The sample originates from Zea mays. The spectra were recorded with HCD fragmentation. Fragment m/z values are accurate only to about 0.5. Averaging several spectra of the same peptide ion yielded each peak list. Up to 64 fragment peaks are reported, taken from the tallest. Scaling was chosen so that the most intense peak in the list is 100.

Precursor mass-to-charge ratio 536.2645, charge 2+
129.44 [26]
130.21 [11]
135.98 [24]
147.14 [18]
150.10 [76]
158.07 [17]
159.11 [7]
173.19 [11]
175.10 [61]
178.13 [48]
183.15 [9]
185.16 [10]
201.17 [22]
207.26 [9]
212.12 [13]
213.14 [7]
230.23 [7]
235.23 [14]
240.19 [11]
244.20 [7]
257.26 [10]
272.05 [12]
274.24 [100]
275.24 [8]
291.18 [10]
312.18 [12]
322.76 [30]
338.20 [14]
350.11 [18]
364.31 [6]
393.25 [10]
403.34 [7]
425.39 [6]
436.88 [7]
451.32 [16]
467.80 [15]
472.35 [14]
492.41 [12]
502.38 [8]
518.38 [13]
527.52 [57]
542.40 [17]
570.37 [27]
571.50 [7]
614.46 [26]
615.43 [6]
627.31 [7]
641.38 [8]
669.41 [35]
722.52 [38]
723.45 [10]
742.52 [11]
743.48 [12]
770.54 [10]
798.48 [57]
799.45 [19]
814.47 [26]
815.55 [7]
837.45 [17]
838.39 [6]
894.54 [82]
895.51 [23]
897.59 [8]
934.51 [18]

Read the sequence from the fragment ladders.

The precursor's neutral mass is 1070.514 Da, given m/z 536.2645 and charge 2+.

The y ions, taken from the C-terminus, build up from water plus a proton (19.018):
y1 175.10: +156.08 = R
y2 274.24: +99.14 = V
y3 403.34: +129.10 = E
y4 502.38: +99.04 = V
y6 722.52: +220.14 = a gap that fits G + Y (order open)
y7 837.45: +114.93 = D
y8 934.51: +97.06 = P
Last y -> MH+ (whole peptide): 137.01 = H

b ions in order from the N-terminus, measured from a proton (1.007):
b(n) 235.23: +234.22 = a gap (residues unknown)
b(n) 350.11: +114.88 = D
b(n) 570.37: +220.26 = a gap that fits G + Y (order open)
b(n) 669.41: +99.04 = V
b(n) 798.48: +129.07 = E
b(n) 897.59: +99.11 = V
Step from the last b ion to MH+ less water: 155.92 = R

From these steps alone: HPD[gap 220.26]VEVR.

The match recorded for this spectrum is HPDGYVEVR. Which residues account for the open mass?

The gap of 220.26 is GY, calculated 220.085.
Calculated mass 1070.515 Da; observed 1070.514 Da.

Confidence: secure, 99%
Labelled peaks: 175.10 = y1 | 274.24 = y2 | 403.34 = y3 | 502.38 = y4 | 722.52 = y6 | 837.45 = y7 | 934.51 = y8 | 467.80 = y8^2 | 235.23 = b2 | 350.11 = b3 | 570.37 = b5 | 669.41 = b6 | 798.48 = b7 | 897.59 = b8 | 158.07 = y1-NH3 | 257.26 = y2-NH3 | 207.26 = a2 | 527.52 = precursor-H2O^2 | 135.98 = imm Y | 571.50 = b5 iso1 | 723.45 = y6 iso1 | 799.45 = b7 iso1 | 838.39 = y7 iso1